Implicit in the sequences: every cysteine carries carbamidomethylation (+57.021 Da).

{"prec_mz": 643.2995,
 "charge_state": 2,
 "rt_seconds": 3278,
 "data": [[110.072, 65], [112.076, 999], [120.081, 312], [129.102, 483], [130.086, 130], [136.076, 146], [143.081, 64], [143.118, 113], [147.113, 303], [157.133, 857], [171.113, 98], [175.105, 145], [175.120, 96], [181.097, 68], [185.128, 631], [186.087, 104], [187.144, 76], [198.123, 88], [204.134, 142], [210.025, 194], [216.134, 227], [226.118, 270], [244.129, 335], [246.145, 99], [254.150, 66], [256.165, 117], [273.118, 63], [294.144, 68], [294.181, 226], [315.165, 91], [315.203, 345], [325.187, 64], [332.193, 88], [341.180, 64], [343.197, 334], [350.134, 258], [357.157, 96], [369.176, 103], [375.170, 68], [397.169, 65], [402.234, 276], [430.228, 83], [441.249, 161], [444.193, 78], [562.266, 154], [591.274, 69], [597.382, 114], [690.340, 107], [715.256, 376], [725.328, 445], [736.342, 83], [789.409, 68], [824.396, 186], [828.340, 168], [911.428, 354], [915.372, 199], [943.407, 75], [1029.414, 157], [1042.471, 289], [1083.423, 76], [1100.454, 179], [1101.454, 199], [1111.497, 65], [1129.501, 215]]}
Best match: K[+27.9949]SMSVYCSPAK
Estimated confidence: high, 85%
Formula: C54H88N14O18S2; Monoisotopic mass: 1284.5842 Da; Share of listed intensity explained: 36%; Cleavages seen: 9 of 10; Protein: Sarcoplasmic/endoplasmic reticulum calcium ATPase 1 (Atp2a1, Q8R429); Location: 492-502; Taxon: Mus musculus; Residues whose order the peaks leave open: P9-A10
Matched peaks:
| m/z | ion |
|---|---|
| 129.102 | a1 |
| 130.086 | y1-NH3 |
| 136.076 | imm(Y) |
| 147.113 | y1 |
| 216.134 | a2 |
| 226.118 | b2-H2O |
| 244.129 | b2 |
| 315.203 | y3 |
| 357.157 | b3-H2O |
| 375.170 | b3 |
| 402.234 | y4 |
| 444.193 | b4-H2O |
| 562.266 | y5 |
| 725.328 | y6 |
| 824.396 | y7 |
| 911.428 | y8 |
| 1042.471 | y9 |
| 1111.497 | y10-H2O |
| 1129.501 | y10 |

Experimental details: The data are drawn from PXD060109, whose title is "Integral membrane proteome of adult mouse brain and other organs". Species: Mus musculus. Sample details: genotype: wild type; material: skeletal muscle; extract: integral membrane fraction (carbonate-extracted); time: adult. The protease used was trypsin.